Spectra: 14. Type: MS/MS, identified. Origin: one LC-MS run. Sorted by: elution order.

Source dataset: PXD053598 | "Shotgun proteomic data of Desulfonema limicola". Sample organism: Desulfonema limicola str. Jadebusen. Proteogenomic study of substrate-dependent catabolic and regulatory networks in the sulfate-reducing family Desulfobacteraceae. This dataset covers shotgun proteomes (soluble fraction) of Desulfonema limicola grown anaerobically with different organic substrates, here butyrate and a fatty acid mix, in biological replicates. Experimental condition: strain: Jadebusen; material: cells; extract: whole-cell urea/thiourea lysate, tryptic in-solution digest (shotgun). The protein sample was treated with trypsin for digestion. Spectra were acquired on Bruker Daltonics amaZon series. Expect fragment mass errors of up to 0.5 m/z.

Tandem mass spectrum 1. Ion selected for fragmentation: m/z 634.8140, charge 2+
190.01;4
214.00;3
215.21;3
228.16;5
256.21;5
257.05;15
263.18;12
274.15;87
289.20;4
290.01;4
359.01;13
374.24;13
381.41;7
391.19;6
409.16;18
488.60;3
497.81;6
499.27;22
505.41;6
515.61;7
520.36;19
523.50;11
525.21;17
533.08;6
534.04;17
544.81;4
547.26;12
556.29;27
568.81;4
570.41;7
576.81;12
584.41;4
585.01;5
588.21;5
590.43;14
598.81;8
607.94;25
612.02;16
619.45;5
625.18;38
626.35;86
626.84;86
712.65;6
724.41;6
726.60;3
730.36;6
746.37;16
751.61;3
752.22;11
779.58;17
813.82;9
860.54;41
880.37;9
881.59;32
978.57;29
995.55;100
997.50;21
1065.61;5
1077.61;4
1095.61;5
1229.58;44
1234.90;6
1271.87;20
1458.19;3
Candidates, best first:
1) TGLHNNNEDVR | 0.99
PTMs: none
Elemental formula: C50H81N19O20
Theoretical neutral mass: 1267.5905 Da
Mass error: +18.1 ppm
Share of listed intensity explained: 38%
Organism: Desulfonema limicola
Precursor neutral mass: 1267.613 Da
Assigned peaks: 256.21 y2-H2O, 257.05 y2-NH3, 274.15 y2, 381.41 a4, 391.19 b4-H2O, 409.16 b4, 499.27 y8^2, 505.41 b5-H2O, 523.50 b5, 584.41 y10^2, 619.45 b6-H2O, 746.37 y6, 751.61 b7, 860.54 y7, 880.37 b8, 978.57 b9-NH3, 995.55 b9, 997.50 y8, 1077.61 b10-NH3

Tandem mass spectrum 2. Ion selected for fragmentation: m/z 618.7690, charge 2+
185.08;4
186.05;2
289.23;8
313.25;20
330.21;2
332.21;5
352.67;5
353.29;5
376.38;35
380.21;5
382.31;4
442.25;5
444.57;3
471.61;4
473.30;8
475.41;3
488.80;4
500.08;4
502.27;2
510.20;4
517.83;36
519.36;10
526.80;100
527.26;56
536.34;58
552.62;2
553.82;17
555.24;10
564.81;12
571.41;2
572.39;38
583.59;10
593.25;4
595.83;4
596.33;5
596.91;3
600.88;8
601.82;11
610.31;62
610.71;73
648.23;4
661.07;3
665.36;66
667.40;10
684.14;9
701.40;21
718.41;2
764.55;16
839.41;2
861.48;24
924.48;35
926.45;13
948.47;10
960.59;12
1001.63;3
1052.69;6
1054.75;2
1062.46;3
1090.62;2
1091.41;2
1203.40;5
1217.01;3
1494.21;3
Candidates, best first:
1) AIQC[+57.0215]VEC[+57.0215]SNR | 0.99
PTMs: carbamidomethylation on C4 and carbamidomethylation on C7
Elemental formula: C47H81N17O18S2
Theoretical neutral mass: 1235.5387 Da
Mass error: -12.3 ppm
Share of listed intensity explained: 65%
Organism: Desulfonema limicola
Precursor neutral mass: 1235.523 Da
Assigned peaks: 185.08 b2, 289.23 y2, 313.25 b3, 376.38 y3, 473.30 b4, 517.83 y8-H2O^2, 519.36 y4-NH3, 526.80 y8^2, 536.34 y4, 555.24 b5-NH3, 572.39 b5, 583.59 y9^2, 610.71 precursor-NH3^2, 665.36 y5, 701.40 b6, 764.55 y6, 861.48 b7, 924.48 y7, 948.47 b8, 1062.46 b9

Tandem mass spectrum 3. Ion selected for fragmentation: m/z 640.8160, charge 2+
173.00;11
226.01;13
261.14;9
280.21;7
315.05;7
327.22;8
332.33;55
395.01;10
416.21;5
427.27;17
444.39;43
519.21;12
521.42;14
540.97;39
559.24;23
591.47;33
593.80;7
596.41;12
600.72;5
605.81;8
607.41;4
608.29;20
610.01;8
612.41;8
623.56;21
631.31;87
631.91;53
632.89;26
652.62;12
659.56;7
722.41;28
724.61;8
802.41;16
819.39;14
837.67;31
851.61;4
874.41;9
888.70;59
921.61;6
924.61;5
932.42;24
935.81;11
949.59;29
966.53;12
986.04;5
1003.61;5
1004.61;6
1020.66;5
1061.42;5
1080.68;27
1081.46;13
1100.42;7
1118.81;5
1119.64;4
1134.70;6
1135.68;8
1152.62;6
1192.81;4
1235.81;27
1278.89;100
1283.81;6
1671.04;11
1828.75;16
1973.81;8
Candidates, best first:
1) VTNEDNYIANK | 0.99
PTMs: none
Elemental formula: C54H85N15O21
Theoretical neutral mass: 1279.6044 Da
Mass error: +10.1 ppm
Share of listed intensity explained: 46%
Organism: Desulfonema limicola
Precursor neutral mass: 1279.617 Da
Assigned peaks: 261.14 y2, 332.33 y3, 416.21 a4, 427.27 b4-NH3, 444.39 b4, 540.97 y9^2, 559.24 b5, 591.47 y10^2, 608.29 y5, 631.31 precursor-H2O^2, 722.41 y6, 819.39 b7-NH3 or y7-H2O, 837.67 y7, 921.61 a8, 932.42 b8-NH3, 949.59 b8, 966.53 y8, 1003.61 b9-NH3, 1020.66 b9, 1080.68 y9, 1134.70 b10

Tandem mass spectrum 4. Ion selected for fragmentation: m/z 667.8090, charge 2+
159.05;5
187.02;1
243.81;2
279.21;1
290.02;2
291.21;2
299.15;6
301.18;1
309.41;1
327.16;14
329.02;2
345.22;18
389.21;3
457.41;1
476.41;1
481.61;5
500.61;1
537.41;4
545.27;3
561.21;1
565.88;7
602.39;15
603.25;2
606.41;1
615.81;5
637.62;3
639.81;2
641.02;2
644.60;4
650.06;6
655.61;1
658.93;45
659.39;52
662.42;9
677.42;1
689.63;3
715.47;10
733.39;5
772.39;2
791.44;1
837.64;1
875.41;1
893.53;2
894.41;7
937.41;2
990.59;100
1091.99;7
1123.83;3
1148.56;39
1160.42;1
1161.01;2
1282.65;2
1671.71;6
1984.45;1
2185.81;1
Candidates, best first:
1) SVGTPGYAGPASDR | 0.99
PTMs: none
Elemental formula: C56H87N17O21
Theoretical neutral mass: 1333.6262 Da
Mass error: -17.1 ppm
Share of listed intensity explained: 63%
Organism: Desulfonema limicola
Precursor neutral mass: 1333.603 Da
Assigned peaks: 327.16 b4-H2O, 345.22 b4, 537.41 y11-H2O^2, 545.27 y5, 565.88 y12-H2O^2, 602.39 y6, 603.25 y6+i, 658.93 precursor-H2O^2, 662.42 b7, 715.47 b8-H2O, 733.39 b8, 990.59 y10, 1148.56 y12

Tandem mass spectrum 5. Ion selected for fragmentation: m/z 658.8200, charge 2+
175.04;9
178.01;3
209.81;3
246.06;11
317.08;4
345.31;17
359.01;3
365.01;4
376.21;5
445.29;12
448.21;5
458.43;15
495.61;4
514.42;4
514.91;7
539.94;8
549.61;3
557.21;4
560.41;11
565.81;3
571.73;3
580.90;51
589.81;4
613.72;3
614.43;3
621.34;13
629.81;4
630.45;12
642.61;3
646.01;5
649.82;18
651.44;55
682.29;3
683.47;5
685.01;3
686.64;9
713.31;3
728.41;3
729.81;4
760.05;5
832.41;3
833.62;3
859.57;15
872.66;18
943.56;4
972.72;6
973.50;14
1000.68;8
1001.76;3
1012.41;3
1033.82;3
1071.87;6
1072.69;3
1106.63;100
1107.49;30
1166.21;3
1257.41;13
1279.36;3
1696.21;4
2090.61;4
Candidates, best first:
1) GVC[+57.0215]GADADIIVAR | 0.99
PTMs: carbamidomethylation on C3
Elemental formula: C54H93N17O19S
Theoretical neutral mass: 1315.6554 Da
Mass error: -22.8 ppm
Share of listed intensity explained: 42%
Organism: Desulfonema limicola
Precursor neutral mass: 1315.625 Da
Assigned peaks: 175.04 y1, 246.06 y2, 317.08 b3, 345.31 y3, 445.29 b5, 458.43 y4, 560.41 b6, 571.73 y5, 580.90 y11^2, 621.34 y12-H2O^2, 630.45 y12^2, 649.82 precursor-H2O^2, 686.64 y6, 728.41 b8-H2O, 859.57 b9, 872.66 y8, 943.56 y9, 972.72 b10, 1000.68 y10, 1001.76 y10+i, 1071.87 b11, 1072.69 b11+i

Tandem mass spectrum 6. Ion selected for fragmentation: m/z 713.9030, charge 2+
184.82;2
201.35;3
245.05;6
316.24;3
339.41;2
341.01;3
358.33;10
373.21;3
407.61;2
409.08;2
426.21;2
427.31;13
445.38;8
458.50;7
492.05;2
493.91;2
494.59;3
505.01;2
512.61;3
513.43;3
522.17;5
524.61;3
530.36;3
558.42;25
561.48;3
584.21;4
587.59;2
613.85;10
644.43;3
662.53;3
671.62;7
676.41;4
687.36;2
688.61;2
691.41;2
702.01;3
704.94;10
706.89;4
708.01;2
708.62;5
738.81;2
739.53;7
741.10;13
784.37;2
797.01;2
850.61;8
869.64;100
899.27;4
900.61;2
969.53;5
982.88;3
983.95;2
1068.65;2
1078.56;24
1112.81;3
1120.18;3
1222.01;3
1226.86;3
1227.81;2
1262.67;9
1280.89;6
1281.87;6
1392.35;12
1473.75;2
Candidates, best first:
1) SLDELPQGEVLVK | 0.99
PTMs: none
Elemental formula: C63H107N15O22
Theoretical neutral mass: 1425.7715 Da
Mass error: +14.0 ppm
Share of listed intensity explained: 54%
Organism: Desulfonema limicola
Precursor neutral mass: 1425.791 Da
Assigned peaks: 201.35 b2, 316.24 b3, 427.31 b4-H2O, 445.38 b4, 458.50 y4, 492.05 y9^2, 530.36 a5, 558.42 b5, 587.59 y5, 613.85 y11^2, 644.43 y6, 704.94 precursor-H2O^2, 869.64 y8, 969.53 b9, 1068.65 b10, 1226.86 y11, 1227.81 y11+i, 1262.67 b12-H2O, 1280.89 b12, 1281.87 b12+i

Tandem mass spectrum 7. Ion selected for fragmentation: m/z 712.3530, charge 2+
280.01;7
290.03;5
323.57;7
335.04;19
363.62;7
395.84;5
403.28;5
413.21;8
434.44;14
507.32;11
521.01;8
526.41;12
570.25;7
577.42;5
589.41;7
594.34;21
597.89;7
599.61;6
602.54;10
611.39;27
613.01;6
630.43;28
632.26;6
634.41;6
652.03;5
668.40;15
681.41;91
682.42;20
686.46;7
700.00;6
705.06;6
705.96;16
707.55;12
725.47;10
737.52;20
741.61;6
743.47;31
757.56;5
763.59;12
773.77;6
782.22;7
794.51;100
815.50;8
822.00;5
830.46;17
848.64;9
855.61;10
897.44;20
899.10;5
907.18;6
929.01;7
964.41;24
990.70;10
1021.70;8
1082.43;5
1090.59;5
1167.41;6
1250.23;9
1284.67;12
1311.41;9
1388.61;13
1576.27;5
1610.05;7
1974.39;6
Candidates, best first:
1) SDSLGGIISC[+57.0215]VC[+57.0215]R | 0.99
PTMs: carbamidomethylation on C10 and carbamidomethylation on C12
Elemental formula: C56H98N18O21S2
Theoretical neutral mass: 1422.6595 Da
Mass error: +22.4 ppm
Share of listed intensity explained: 54%
Organism: Desulfonema limicola
Precursor neutral mass: 1422.691 Da
Assigned peaks: 290.03 b3, 335.04 y2, 403.28 b4, 434.44 y3, 577.42 y4-NH3, 594.34 y4, 602.54 y11-H2O^2 or a7, 611.39 y11^2, 630.43 b7, 681.41 y5, 682.42 y5+i, 725.47 b8-H2O, 743.47 b8, 794.51 y6, 830.46 b9, 964.41 y8, 990.70 b10, 1021.70 y9

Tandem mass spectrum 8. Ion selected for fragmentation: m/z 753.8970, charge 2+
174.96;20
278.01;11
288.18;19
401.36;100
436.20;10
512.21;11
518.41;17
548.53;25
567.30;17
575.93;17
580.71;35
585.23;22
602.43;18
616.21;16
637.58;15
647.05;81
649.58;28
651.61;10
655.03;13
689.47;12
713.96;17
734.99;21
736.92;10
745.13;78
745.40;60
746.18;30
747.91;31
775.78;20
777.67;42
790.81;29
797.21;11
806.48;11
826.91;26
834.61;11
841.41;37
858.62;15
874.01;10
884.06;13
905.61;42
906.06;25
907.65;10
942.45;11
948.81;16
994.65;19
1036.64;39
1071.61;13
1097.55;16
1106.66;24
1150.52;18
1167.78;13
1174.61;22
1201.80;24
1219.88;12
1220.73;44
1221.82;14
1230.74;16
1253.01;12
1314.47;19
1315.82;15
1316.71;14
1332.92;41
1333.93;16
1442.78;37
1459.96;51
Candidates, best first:
1) TLAANMQQTFLIR | 0.99
PTMs: none
Elemental formula: C66H111N19O19S
Theoretical neutral mass: 1505.8024 Da
Mass error: -15.2 ppm
Share of listed intensity explained: 42%
Organism: Desulfonema limicola
Precursor neutral mass: 1505.779 Da
Assigned peaks: 401.36 y3, 548.53 y4, 575.93 y9^2, 602.43 b6, 647.05 y11^2, 649.58 y5, 745.13 precursor-H2O^2, 777.67 y6, 858.62 b8, 905.61 y7, 1036.64 y8, 1106.66 b10, 1201.80 b11-H2O, 1219.88 b11, 1221.82 y10, 1315.82 b12-NH3, 1316.71 b12-NH3+i, 1332.92 b12, 1333.93 b12+i

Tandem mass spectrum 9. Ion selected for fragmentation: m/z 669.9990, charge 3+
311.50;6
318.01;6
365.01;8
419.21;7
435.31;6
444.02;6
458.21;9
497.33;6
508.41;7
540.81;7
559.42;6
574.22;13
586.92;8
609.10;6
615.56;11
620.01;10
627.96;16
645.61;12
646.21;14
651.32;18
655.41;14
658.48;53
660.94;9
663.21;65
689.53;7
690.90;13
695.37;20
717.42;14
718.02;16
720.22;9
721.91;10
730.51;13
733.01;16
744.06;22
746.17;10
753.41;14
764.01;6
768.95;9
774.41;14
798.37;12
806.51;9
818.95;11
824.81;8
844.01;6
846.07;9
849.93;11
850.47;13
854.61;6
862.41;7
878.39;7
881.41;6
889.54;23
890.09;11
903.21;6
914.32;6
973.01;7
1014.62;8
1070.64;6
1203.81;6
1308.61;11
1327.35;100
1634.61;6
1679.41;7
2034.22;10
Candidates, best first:
1) MVSTFLDQATWLPGEGKK | 0.90
PTMs: none
Elemental formula: C91H142N22O27S
Theoretical neutral mass: 2007.0135 Da
Mass error: -19.1 ppm
Share of listed intensity explained: 18%
Organism: Desulfonema limicola
Precursor neutral mass: 2006.975 Da
Assigned peaks: 318.01 b3, 365.01 y7^2, 419.21 b4, 458.21 y8^2, 497.33 b9^2, 508.41 y9^2, 615.56 y6, 651.32 a6, 721.91 y13^2, 746.17 b13^2, 774.41 b14^2, 846.07 y15^2, 889.54 y16^2, 914.32 y8

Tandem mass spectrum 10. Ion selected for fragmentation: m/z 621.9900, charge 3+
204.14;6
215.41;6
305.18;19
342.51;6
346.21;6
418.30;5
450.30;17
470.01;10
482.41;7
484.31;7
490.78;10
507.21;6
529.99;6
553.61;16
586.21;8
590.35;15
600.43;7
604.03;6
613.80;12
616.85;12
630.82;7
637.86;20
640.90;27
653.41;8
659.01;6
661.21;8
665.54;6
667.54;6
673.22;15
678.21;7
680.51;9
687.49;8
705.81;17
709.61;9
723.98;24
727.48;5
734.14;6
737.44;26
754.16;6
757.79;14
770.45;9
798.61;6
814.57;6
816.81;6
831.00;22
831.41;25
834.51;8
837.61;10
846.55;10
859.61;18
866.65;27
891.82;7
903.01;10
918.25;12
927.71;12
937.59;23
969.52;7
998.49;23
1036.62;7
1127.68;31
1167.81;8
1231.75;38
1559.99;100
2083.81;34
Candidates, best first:
1) SLKDAIADIAEFDGITGK | 0.99
PTMs: none
Elemental formula: C82H134N20O29
Theoretical neutral mass: 1862.9626 Da
Mass error: -7.7 ppm
Share of listed intensity explained: 45%
Organism: Desulfonema limicola
Precursor neutral mass: 1862.948 Da
Assigned peaks: 204.14 y2, 305.18 y3, 418.30 y4, 490.78 b10-H2O^2, 590.35 y6, 600.43 a6, 637.86 b12^2, 723.98 b14^2, 737.44 y7, 814.57 b8, 831.41 b16^2, 859.61 b17^2, 866.65 y8, 927.71 b9, 937.59 y9, 998.49 b10, 1127.68 b11, 1559.99 b15

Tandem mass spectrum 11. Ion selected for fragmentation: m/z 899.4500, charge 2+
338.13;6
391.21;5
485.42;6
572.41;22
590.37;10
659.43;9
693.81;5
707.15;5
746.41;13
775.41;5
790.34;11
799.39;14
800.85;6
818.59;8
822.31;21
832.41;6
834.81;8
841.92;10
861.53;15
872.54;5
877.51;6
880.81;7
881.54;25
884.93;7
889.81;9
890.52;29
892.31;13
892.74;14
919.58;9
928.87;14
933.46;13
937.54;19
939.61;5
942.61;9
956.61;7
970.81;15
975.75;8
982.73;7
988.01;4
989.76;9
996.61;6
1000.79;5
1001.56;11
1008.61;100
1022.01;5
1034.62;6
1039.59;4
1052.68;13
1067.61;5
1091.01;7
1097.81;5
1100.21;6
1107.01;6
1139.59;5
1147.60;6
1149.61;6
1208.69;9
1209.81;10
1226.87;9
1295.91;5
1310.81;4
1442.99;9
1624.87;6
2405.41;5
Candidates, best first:
1) AELLYSLFDSSSFYR | 0.99
PTMs: none
Elemental formula: C84H120N18O26
Theoretical neutral mass: 1796.8621 Da
Mass error: +13.0 ppm
Share of listed intensity explained: 43%
Organism: Desulfonema limicola
Precursor neutral mass: 1796.885 Da
Assigned peaks: 485.42 y3, 572.41 y4 or b5-H2O, 590.37 b5, 659.43 y5 or b6-H2O, 746.41 y6, 799.39 y13^2, 861.53 y7, 890.52 precursor-H2O^2, 919.58 b8-H2O, 937.54 b8, 1008.61 y8, 1034.62 b9-H2O, 1052.68 b9, 1139.59 b10, 1208.69 y10, 1226.87 b11

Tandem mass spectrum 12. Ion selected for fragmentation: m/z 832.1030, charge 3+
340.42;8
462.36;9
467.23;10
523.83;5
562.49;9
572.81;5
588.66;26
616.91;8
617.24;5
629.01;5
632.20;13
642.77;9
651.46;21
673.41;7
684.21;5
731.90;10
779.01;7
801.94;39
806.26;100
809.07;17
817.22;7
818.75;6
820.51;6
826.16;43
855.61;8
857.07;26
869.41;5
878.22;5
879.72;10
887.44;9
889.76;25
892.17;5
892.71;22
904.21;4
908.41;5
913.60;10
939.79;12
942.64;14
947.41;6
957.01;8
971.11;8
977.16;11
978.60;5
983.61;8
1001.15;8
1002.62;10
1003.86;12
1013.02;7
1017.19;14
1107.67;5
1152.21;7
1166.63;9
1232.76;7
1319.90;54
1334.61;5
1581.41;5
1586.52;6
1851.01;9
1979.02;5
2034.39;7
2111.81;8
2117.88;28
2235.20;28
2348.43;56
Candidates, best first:
1) HETPLLNQLESGPWPSFVSDLK | 0.90
PTMs: none
Elemental formula: C114H172N28O35
Theoretical neutral mass: 2493.2540 Da
Mass error: +13.3 ppm
Share of listed intensity explained: 40%
Organism: Desulfonema limicola
Precursor neutral mass: 2493.287 Da
Assigned peaks: 340.42 a3, 462.36 y4, 588.66 b10^2 or y10^2, 616.91 y11^2, 632.20 b11^2, 651.46 b12-H2O^2 or y12-H2O^2, 801.94 b14^2, 826.16 precursor-H2O^3, 892.71 y8, 1017.19 b18^2, 1232.76 y11, 1319.90 y12 or b12, 2235.20 b20, 2348.43 b21

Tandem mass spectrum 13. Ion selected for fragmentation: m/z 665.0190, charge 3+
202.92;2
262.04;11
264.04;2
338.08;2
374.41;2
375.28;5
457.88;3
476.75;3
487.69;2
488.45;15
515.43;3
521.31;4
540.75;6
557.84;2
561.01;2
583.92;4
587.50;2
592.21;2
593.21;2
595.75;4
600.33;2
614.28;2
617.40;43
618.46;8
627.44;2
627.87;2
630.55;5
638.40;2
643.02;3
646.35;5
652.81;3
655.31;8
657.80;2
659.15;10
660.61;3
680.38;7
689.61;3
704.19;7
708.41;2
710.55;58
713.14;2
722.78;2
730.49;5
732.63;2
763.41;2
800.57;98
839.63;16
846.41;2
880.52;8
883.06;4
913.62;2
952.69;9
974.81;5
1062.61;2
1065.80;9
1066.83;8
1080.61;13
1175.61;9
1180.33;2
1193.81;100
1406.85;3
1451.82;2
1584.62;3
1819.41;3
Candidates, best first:
1) VMALGDFFAQIPGADILSK | 0.90
PTMs: none
Elemental formula: C92H145N21O26S
Theoretical neutral mass: 1992.0390 Da
Mass error: -1.9 ppm
Share of listed intensity explained: 48%
Organism: Desulfonema limicola
Precursor neutral mass: 1992.035 Da
Assigned peaks: 476.75 b9^2, 521.31 y10^2, 587.50 b6, 630.55 y12^2, 659.15 precursor-H2O^3, 704.19 y13^2, 800.57 y8, 846.41 y16^2, 880.52 b17^2, 913.62 y9, 952.69 b9, 1080.61 b10, 1175.61 b11-H2O, 1193.81 b11, 1406.85 y13

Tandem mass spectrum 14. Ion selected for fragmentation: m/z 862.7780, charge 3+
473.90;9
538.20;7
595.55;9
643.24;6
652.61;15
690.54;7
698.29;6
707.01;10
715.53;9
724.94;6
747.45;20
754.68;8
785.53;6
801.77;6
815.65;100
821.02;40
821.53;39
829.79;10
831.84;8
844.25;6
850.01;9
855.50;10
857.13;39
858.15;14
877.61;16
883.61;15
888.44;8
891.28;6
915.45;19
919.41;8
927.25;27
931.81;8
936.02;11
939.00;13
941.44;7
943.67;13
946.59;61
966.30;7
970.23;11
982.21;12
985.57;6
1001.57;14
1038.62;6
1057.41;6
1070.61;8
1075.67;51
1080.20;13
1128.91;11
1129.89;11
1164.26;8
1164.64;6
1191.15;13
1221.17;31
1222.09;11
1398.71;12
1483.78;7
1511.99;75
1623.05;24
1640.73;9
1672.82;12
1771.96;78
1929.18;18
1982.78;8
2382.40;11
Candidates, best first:
1) SKLESLVADLLDNLEMPC[+57.0215]QVALK | 0.99
PTMs: carbamidomethylation on C18
Elemental formula: C112H192N28O37S2
Theoretical neutral mass: 2585.3445 Da
Mass error: -12.5 ppm
Share of listed intensity explained: 53%
Organism: Desulfonema limicola
Precursor neutral mass: 2585.312 Da
Assigned peaks: 473.90 y8^2, 815.65 y7, 821.02 b15^2, 857.13 precursor-H2O^3, 877.61 b16-H2O^2, 915.45 y16^2, 943.67 b9, 946.59 y8, 1038.62 b10-H2O, 1075.67 y9, 1128.91 b20^2, 1129.89 y20^2, 1164.26 b21^2, 1511.99 b14, 1623.05 b15-H2O, 1771.96 b16, 1929.18 y17